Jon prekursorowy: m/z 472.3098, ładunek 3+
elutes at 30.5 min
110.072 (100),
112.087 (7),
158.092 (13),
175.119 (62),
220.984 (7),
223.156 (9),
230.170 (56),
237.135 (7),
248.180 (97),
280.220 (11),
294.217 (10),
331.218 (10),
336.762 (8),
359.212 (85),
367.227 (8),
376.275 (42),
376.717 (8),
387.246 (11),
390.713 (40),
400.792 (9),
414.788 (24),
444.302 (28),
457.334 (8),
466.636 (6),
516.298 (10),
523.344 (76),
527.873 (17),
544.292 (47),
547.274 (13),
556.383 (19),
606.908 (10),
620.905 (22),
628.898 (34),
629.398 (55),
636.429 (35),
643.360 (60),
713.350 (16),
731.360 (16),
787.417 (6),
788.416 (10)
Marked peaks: 112.087 -> imm. R-NH3, 158.092 -> y1-NH3, 175.119 -> y1, 230.170 -> intact tag, 294.217 -> b1++, 414.788 -> b3++, 466.636 -> precursor-NH3+++, 527.873 -> b5++, 556.383 -> b6++, 620.905 -> b7++
Top candidate: (tmt)-K(tmt)LQLLGER (high)
Chemical formula: C58[13C]8H117N15[15N]2O16 | Share of listed intensity explained: 21% | Species: Oceanidesulfovibrio marinus | Neutral mass: 1413.908 Da | Order not shown by the fragments: L2-Q3

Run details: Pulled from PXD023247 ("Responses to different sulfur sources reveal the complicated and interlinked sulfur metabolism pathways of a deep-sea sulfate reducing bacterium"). Sample organism: Oceanidesulfovibrio marinus. The peptides come from proteins digested with trypsin. Spectra were recorded on Q Exactive Plus using HCD fragmentation.